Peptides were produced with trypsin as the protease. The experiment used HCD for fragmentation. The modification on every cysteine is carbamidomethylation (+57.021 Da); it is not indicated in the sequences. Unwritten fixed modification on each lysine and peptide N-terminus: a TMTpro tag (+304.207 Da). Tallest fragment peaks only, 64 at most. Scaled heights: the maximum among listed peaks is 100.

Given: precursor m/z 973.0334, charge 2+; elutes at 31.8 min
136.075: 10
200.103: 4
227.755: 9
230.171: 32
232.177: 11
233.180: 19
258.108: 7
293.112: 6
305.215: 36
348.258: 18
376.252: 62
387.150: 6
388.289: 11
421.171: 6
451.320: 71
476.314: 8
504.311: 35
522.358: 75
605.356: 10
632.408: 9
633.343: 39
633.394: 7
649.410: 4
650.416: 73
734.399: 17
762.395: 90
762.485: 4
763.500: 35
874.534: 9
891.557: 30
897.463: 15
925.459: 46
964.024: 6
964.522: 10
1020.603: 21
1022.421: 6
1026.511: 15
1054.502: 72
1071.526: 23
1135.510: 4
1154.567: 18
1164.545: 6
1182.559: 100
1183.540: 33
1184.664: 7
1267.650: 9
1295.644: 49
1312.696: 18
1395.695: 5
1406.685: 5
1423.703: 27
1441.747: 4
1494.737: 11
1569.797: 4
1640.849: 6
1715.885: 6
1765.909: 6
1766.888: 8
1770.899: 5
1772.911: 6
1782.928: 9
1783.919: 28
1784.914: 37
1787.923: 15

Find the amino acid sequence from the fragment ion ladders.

The 2+ precursor ion, m/z 973.0334, has neutral mass 1944.052 Da.

Stepping through the y ions from the C-terminus, beginning from water plus a proton (19.018):
y1 451.320: +432.302 = K(+304.21)
y2 522.358: +71.038 = A
y3 650.416: +128.058 = Q
y4 763.500: +113.084 = L/I
y5 891.557: +128.057 = Q
y6 1020.603: +129.046 = E
y8 1312.696: +292.093 = perhaps E + Y (order unknown)
y9 1441.747: +129.051 = E
y10 1569.797: +128.050 = Q
MH+ - last y ion: 375.26 = A with the terminal +304.21

Start at 1.007 (a proton) and follow the b series from the N-terminus:
b1 376.252: +375.245 = A with the terminal +304.21
b2 504.311: +128.059 = Q
b4 762.395: +258.084 = tentatively E + E
b5 925.459: +163.064 = Y
b6 1054.502: +129.043 = E
b7 1182.559: +128.057 = Q
b8 1295.644: +113.085 = L/I
b9 1423.703: +128.059 = Q
b10 1494.737: +71.034 = A
Interval from the last b ion to the full peptide (MH+ less H2O): 432.31 = K(+304.21)

Given the precursor mass, the b ion at 762.395 and the y ion at 1312.696 break bonds that are 129.02 apart: E

The peptide that matches is AQEEYEQIQAK, with a calculated mass of 1944.045 Da. The ladders do not distinguish L from I.

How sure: high
Peak identities: 1182.56 -> b7, 762.40 -> b4, 522.36 -> y2, 650.42 -> y3, 1054.50 -> b6, 451.32 -> y1, 376.25 -> b1, 1295.64 -> b8, 925.46 -> b5, 305.22 -> whole tag, 763.50 -> y4, 504.31 -> b2, 891.56 -> y5, 1423.70 -> b9, 1020.60 -> y6, 348.26 -> a1, 1312.70 -> y8, 1154.57 -> a7, 734.40 -> a4, 897.46 -> a5, 1026.51 -> a6, 1494.74 -> b10, 605.36 -> a3, 136.08 -> imm(Y), 964.52 -> parent-NH3 2+, 874.53 -> y5-NH3, 1267.65 -> a8, 632.41 -> y3-H2O, 476.31 -> a2, 633.39 -> y3-NH3, 258.11 -> internal QE, 293.11 -> internal EY, 1164.55 -> b7-H2O, 421.17 -> internal YEQ, 964.02 -> parent-H2O 2+, 387.15 -> internal QEE, 1406.69 -> b9-NH3, 1569.80 -> y10, 200.10 -> internal QA, 1441.75 -> y9